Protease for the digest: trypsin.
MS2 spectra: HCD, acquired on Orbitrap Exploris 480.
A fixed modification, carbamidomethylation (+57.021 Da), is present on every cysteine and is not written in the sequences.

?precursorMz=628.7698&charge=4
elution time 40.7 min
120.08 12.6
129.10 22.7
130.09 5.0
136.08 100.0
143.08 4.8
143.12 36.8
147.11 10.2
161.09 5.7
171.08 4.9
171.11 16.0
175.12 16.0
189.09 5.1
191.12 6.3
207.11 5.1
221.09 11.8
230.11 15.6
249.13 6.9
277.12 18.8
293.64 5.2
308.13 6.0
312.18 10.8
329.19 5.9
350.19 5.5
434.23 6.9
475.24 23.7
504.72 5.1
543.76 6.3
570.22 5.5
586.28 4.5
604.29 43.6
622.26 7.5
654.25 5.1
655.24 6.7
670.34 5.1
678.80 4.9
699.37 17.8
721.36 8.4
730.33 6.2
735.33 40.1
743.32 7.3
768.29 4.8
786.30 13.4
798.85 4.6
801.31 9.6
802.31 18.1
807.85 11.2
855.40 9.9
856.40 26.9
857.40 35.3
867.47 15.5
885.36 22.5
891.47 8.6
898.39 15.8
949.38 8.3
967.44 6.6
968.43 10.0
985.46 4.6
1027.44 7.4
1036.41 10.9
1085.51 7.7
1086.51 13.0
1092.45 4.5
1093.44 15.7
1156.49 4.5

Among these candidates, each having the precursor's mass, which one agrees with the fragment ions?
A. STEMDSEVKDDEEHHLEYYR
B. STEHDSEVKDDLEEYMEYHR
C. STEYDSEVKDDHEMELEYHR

(B)

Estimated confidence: 0.99
Ion assignments:
136.08	imm Y
161.09	a2
171.08	b2-H2O
175.12	y1
189.09	b2
293.64	y4-H2O++
312.18	y2
475.24	y3
570.22	b5
586.28	y4-H2O
604.29	y4
622.26	b11++
678.80	b12++
735.33	y5
743.32	b13++
768.29	b7-H2O
786.30	b7
798.85	b14-H2O++
807.85	b14++
885.36	b8
898.39	y6
1027.44	y7
1092.45	b18-NH3++
1156.49	y8